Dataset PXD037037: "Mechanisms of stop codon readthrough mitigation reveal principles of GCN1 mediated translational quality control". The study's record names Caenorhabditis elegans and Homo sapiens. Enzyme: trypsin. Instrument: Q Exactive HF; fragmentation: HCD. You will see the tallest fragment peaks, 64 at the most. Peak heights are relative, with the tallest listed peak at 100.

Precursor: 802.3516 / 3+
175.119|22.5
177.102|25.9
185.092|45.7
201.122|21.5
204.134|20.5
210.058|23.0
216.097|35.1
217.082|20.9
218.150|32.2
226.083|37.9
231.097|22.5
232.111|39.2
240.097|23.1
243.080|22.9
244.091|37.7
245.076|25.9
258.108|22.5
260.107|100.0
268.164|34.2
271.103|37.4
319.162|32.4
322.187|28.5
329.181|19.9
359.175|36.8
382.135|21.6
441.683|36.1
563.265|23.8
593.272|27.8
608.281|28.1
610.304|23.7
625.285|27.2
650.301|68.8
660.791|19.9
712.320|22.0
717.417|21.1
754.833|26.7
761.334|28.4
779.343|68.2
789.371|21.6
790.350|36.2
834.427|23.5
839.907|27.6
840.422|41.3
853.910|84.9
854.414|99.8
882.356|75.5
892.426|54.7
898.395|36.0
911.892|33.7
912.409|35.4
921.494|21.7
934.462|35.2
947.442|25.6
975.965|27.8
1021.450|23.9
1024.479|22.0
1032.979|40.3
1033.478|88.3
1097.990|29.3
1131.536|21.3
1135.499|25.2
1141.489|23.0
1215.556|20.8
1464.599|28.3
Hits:
1) IAHWM(+15.99)GWENENELESSEEAK 99%
PTMs: oxidation on M5
Molecular formula: C103H149N27O38S
Calculated mass: 2404.0278 Da
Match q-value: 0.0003
Precursor neutral mass: 2404.033 Da
Residues the ladder does not order: I1-H3, W4-G6, E8-N9, S16-E18, A19-K20
Annotated peaks:
y6	650.301
y7	779.343
y8	892.426
b7	898.395
y2	218.150
b3	322.187
y7-H2O	761.334
y10	1135.499
y9	1021.450
y5	563.265
b9	1141.489
b6	712.320
y2-NH3	201.122
y3-H2O	329.181